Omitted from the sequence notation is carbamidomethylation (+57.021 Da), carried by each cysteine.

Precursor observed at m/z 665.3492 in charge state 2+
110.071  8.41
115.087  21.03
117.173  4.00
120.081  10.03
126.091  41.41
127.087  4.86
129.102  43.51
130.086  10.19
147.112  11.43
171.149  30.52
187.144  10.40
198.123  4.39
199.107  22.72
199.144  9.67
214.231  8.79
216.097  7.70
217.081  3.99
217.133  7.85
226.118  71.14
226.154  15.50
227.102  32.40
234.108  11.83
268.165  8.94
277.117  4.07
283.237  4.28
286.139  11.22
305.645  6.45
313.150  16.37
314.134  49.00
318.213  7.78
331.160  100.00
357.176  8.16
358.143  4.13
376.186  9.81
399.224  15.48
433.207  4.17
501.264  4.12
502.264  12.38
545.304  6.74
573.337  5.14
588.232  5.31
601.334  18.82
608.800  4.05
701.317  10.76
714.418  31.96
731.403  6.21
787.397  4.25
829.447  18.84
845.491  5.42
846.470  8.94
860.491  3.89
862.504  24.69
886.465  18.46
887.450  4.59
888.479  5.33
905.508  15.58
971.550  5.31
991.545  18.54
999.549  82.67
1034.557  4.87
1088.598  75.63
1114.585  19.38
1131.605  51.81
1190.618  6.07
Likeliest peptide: PKFEVIDK[+42.0106]PQS
How sure: fairly high
Modified residues: acetylation on K8
Explained intensity: 41%
Bonds covered: 7 of 10
Measured neutral mass: 1328.684 Da
Assigned peaks: imm F = 120.08; imm K(ac)-NH3 = 126.09; y2-H2O = 216.10; y2-NH3 = 217.08; b2 = 226.15; y2 = 234.11; y3-H2O = 313.15; y3-NH3 = 314.13; y3 = 331.16; int(FEV) = 376.19; int(IDK[+42.0106]) = 399.22; y4 = 501.26; b4 = 502.26; a5 = 573.34; b5 = 601.33; b6 = 714.42; b7 = 829.45; a8 = 971.55; b8 = 999.55

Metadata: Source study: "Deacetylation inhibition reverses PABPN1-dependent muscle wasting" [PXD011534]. The biological material was derived from Mus musculus. The study asks how reduced PABPN1 levels cause muscle wasting by comparing proteome and acetylome of mouse muscles expressing shRNA against PABPN1 with control muscles. Acetylated peptides were enriched with anti-acetyl-lysine beads and analysed alongside total proteomes. Recorded for this sample: genotype: PABPN1 knockdown (shRNA); extract: acetyl-lysine peptide enrichment. Digestion protease: trypsin. The instrument in this experiment was Q Exactive.